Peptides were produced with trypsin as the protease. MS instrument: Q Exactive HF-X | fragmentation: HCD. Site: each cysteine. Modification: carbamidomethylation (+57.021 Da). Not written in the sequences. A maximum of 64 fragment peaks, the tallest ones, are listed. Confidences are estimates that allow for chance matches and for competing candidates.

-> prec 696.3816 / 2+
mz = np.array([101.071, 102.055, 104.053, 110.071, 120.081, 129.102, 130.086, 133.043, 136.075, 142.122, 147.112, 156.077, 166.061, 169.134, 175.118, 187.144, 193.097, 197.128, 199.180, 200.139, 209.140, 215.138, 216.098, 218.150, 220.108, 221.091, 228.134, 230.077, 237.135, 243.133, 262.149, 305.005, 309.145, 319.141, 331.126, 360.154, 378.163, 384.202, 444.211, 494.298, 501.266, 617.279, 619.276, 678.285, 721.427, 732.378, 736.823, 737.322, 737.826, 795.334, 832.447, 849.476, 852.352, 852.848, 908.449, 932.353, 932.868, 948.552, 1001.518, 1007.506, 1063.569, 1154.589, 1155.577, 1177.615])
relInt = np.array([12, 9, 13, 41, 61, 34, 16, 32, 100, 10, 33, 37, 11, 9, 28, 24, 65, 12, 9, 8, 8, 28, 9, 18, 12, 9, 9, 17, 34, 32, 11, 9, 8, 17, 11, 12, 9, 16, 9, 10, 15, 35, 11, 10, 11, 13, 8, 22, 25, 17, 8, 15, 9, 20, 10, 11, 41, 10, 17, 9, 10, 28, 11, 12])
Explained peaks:
  147.112 y1
  218.150 y2
  494.298 y4
  721.427 y6
  849.476 y7
  948.552 y8
  1063.569 y9
  1177.615 y10
  215.138 b2
  444.211 b4
  129.102 y1-H2O
  130.086 y1-NH3
  200.139 y2-H2O
  832.447 y7-NH3
  197.128 b2-H2O
  187.144 a2
  331.126 internal TND
  101.071 imm(Q)
  136.075 imm(Y)
Matches:
#1 LTNDVQNLYLAK (confidence 99%)
Mods: none
Elemental formula: C62H102N16O20
Precursor error: +2.2 ppm
Share of listed intensity explained: 31%
Cleavages seen: 8 of 11
Observed mass: 1390.749 Da
Order not shown by the fragments: L1-T2, N7-L8, Y9-L10